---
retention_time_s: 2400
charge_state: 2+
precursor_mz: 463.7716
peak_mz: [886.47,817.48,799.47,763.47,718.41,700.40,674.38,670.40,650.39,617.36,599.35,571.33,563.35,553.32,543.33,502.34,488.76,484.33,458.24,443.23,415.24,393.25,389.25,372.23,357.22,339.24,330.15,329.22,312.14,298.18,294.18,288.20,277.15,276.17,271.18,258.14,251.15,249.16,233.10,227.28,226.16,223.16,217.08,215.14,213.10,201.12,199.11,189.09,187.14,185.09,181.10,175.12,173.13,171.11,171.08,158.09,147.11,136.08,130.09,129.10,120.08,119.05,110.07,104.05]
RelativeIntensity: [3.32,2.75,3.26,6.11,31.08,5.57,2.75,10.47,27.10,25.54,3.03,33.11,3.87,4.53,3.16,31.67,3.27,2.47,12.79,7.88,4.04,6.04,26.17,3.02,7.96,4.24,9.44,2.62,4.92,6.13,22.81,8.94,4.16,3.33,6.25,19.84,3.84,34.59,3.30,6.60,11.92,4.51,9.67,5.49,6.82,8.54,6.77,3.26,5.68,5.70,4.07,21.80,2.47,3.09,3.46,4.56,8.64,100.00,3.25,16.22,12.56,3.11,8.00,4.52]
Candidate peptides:
  YLSGLVFK (prob. 0.99)
Chemical formula: C46H71N9O11
Precursor mass error: +1.4 ppm
Bond coverage: 6 of 7
Neutral mass: 925.529 Da
Order taken from the database: G4-L5
Peak assignments: 120.08 imm. F | 129.10 y1-18 | 130.09 y1-17 | 136.08 imm. Y | 147.11 y1 | 249.16 a2 | 258.14 int(LSG) | 276.17 y2-18 | 277.15 b2 | 294.18 y2 | 357.22 int(SGLV) | 393.25 y3 | 563.35 y5 | 650.39 y6 | 763.47 y7

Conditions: Protein cleavage by trypsin. MS/MS fragmentation: HCD.